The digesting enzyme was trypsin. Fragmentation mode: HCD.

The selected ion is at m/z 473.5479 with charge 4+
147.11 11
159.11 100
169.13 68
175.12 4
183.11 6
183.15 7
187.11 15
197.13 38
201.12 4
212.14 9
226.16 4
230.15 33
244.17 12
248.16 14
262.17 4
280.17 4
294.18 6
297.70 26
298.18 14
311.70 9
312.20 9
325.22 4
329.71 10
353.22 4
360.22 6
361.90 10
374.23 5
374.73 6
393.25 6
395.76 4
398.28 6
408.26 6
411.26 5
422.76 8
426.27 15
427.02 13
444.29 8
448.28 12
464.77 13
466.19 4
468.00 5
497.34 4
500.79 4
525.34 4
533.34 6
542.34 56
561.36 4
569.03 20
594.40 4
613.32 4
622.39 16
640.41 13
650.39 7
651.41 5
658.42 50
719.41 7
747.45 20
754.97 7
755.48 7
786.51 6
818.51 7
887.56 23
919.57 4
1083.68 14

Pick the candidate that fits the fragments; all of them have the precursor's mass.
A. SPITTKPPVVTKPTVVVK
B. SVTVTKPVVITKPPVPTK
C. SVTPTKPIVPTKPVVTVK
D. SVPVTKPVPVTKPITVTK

Answer D: SVPVTKPVPVTKPITVTK.

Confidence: almost certain, 99%
Assignments: 159.11 is a2, 169.13 is int(VP-28), 542.34 is y10^2, 658.42 is y6, 197.13 is int(VP), 230.15 is y2-18, 887.56 is y8, 569.03 is y16^3, 622.39 is int(PVTKPV), 187.11 is b2, 426.27 is int(PVTK), 248.16 is y2, 1083.68 is y10, 298.18 is b6-17^2, 640.41 is y12^2, 427.02 is y16^4, 448.28 is y4, 147.11 is y1, 361.90 is y10^3, 329.71 is y6^2, 444.29 is y8^2, 755.48 is y14^2 isotope, 754.97 is y14^2, 393.25 is int(PVPV), 294.18 is int(PVP), 786.51 is y7, 183.11 is int(VT-18), 533.34 is y10-18^2, 201.12 is int(VT), 325.22 is int(KPV), 226.16 is int(KP), 561.36 is y5